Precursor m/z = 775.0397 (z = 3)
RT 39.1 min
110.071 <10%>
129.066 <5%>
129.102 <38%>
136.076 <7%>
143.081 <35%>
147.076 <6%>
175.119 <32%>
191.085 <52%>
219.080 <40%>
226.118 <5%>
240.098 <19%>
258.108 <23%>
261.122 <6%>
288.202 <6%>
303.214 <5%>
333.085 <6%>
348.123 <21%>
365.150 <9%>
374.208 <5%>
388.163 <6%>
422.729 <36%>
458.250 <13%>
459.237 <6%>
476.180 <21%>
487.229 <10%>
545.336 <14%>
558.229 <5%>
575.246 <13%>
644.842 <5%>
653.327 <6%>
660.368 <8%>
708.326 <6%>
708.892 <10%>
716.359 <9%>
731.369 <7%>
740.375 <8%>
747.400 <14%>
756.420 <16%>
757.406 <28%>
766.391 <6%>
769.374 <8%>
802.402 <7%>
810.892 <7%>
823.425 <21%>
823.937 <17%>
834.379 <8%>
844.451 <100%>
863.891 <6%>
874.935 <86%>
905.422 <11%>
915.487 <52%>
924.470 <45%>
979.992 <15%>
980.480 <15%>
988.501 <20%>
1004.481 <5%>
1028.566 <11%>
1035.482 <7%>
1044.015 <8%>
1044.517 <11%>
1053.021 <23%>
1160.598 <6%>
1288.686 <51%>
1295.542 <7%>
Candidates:
- SMEQVCGGDKPYIAPSDLERK - 99%
Elemental formula: C98H159N27O34S2
Theoretical neutral mass: 2322.0984 Da
Precursor error: -0.5 ppm
Matched intensity: 76%
Backbone bonds with an ion: 14 of 20
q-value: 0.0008
Neutral mass: 2322.097 Da
Explained peaks:
129.102,y1-H2O
136.076,Imm-Y
191.085,a2
219.080,b2
240.098,int EQ-H2O
258.108,int EQ
261.122,int PY
303.214,y2
333.085,int CGGD
348.123,b3
374.208,y6^2
388.163,int QVCG
422.729,y7^2
458.250,y8^2
476.180,b4
545.336,y4
558.229,b5-NH3
575.246,b5
644.842,y11^2
660.368,y5
708.892,y12^2
747.400,y6
757.406,y13-H2O^2
769.374,precursor-NH3^3
823.425,y15^2
844.451,y7
874.935,y16^2
915.487,y8
924.470,y17^2
979.992,y18-NH3^2
988.501,y18^2
1028.566,y9
1044.015,y19-H2O^2
1044.517,y19-NH3^2
1053.021,y19^2
1288.686,y11
1295.542,b12

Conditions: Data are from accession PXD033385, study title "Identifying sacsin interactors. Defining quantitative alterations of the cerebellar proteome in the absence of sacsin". The study covers Homo sapiens and Mus musculus. Cleavage enzyme: trypsin. MS/MS fragmentation: HCD.